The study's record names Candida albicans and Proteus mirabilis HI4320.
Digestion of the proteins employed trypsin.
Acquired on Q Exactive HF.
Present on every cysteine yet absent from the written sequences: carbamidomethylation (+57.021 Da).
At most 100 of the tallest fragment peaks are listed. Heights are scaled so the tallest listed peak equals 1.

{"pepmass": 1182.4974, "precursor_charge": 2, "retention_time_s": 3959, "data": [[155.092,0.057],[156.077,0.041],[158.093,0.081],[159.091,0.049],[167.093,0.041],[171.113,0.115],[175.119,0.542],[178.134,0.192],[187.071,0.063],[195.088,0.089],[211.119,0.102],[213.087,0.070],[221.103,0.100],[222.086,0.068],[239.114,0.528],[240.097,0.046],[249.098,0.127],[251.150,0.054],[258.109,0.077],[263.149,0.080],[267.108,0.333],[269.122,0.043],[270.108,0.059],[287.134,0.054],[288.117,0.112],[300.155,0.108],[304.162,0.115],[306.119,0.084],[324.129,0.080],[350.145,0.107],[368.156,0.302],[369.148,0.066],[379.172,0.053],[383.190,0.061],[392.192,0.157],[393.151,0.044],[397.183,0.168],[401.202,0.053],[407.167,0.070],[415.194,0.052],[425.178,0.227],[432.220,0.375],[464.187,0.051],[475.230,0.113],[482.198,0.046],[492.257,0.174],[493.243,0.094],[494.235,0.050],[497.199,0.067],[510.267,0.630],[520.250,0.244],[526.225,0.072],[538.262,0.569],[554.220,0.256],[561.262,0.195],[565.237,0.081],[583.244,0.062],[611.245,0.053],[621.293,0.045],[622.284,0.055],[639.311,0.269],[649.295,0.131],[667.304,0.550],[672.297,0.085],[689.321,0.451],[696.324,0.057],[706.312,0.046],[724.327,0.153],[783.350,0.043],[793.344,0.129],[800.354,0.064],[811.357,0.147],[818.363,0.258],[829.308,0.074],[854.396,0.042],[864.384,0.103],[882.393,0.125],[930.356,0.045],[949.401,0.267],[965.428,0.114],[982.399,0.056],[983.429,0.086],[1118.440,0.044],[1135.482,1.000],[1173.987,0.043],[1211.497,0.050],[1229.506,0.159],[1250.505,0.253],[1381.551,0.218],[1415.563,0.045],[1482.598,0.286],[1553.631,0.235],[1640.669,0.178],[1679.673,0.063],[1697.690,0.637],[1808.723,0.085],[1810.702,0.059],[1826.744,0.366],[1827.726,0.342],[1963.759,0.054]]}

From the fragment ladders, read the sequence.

With m/z 1182.4974 and charge 2+, the precursor has a neutral mass of 2362.980 Da.

The y-ion series, read from the C-terminus, with a start of 19.018 (water plus a proton):
y1 175.119: +156.101 = R
y2 304.162: +129.043 = E
y3 432.220: +128.058 = Q
y4 561.262: +129.042 = E
y5 689.321: +128.059 = Q
y6 818.363: +129.042 = E
y7 949.401: +131.038 = M
y8 1135.482: +186.081 = W
y9 1250.505: +115.023 = D
y10 1381.551: +131.046 = M
y11 1482.598: +101.047 = T
y12 1553.631: +71.033 = A
y13 1640.669: +87.038 = S
y14 1697.690: +57.021 = G
y15 1826.744: +129.054 = E
From the last y ion to the intact peptide (MH+): 537.24 = residues not identified by this step

The b series is read from the N-terminus and starts from a proton (1.007):
b2 171.113: +170.106 = possibly A + V, or G + L/I (order not shown)
b3 300.155: +129.042 = E
b4 401.202: +101.047 = T
b5 538.262: +137.060 = H
b6 667.304: +129.042 = E
b7 724.327: +57.023 = G
b8 811.357: +87.030 = S
b9 882.393: +71.036 = A
b 1229.506: +347.113 = residues not identified by this step

So far the sequence reads [170.106]ETHEGSATMDWMEQEQER, with masses in place of the unread parts.

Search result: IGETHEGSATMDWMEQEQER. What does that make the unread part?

Gap 170.106 -> IG (170.106)
The peptide's calculated mass is 2362.979 Da.

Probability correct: 0.99
Peak assignments: 158.09: y1-NH3, 159.09: immonium W, 171.11: b2, 175.12: y1, 187.07: int(GE), 211.12: int(TH-CO), 221.10: int(TH-H2O), 239.11: int(TH), 240.10: int(EQ-H2O), 249.10: int(HE-H2O), 258.11: int(EQ), 267.11: int(HE), 270.11: int(GET-H2O), 287.13: y2-NH3, 288.12: int(GET), 300.16: b3, 304.16: y2, 306.12: int(HEG-H2O), 324.13: int(HEG), 350.15: int(ETH-H2O), 368.16: int(ETH), 383.19: b4-H2O, 401.20: b4, 415.19: y3-NH3, 425.18: int(GETH), 432.22: y3, 497.20: int(ETHE), 510.27: a5, 520.25: b5-H2O, 538.26: b5, 561.26: y4, 639.31: a6, 649.30: b6-H2O, 667.30: b6, 672.30: y5-NH3, 689.32: y5, 706.31: b7-H2O, 724.33: b7, 793.34: b8-H2O, 800.35: y6-H2O, 811.36: b8, 818.36: y6, 854.40: a9, 864.38: b9-H2O, 882.39: b9, 949.40: y7, 965.43: b10-H2O, 982.40: y16^2, 1135.48: y8, 1173.99: precursor-NH3^2, 1211.50: b12-H2O, 1229.51: b12, 1250.51: y9, 1381.55: y10, 1482.60: y11, 1553.63: y12, 1640.67: y13, 1679.67: y14-H2O, 1697.69: y14, 1808.72: y15-H2O, 1826.74: y15